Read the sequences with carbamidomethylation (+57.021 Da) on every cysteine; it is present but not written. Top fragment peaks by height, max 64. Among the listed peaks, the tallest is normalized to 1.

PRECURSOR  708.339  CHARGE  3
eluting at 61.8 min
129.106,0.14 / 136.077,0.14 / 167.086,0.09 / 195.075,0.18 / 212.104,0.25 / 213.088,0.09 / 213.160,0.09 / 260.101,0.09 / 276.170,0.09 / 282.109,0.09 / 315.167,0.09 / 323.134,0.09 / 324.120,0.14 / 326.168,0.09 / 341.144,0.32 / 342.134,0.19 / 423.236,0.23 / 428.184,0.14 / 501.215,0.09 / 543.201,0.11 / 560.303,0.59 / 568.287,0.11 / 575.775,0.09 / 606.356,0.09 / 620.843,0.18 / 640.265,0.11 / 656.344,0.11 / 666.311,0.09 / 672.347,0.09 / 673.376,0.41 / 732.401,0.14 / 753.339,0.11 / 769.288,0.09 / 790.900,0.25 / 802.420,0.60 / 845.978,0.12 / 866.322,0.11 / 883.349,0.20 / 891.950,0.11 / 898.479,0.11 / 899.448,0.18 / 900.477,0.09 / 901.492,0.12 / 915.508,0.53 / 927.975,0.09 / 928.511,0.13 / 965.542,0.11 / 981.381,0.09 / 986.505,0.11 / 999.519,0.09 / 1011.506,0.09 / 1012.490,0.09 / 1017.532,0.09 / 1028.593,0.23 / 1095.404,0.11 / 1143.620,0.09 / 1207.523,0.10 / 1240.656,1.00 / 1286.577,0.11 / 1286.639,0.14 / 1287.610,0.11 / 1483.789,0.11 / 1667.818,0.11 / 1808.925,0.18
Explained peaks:
195.075,b2-NH3
212.104,b2
213.088,int. PD
276.170,y2
323.134,b3-H2O
324.120,b3-NH3
341.144,b3
423.236,y3
543.201,b5
560.303,y4
620.843,y10++
640.265,b6
656.344,y5-NH3
666.311,int. PNEPDL
673.376,y5
790.900,y13++
802.420,y6
866.322,b8-NH3
883.349,b8
891.950,y15++
898.479,y7-NH3
915.508,y7
1028.593,y8
1095.404,b10
1143.620,y9
1240.656,y10
1667.818,y14
Possible identities:
- NPEDSPNEPDLLEIHFTR (0.99)
Molecular formula: C92H139N25O33
Bonds covered: 14 of 17
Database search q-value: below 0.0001
From protein: Argininosuccinate synthase (LOC109070501, A0A8C1PKX0)
Taxon: Cyprinus carpio
Precursor neutral mass: 2121.995 Da

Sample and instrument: Organism(s): Cyprinus carpio. Conditions of this sample: material: skin mucus; treatment: Ichthyophthirius multifiliis exposure by cohabitation; time: 1 day post-exposure; group: exposed 1 day. Enzyme: trypsin. Source instrument: TripleTOF 5600.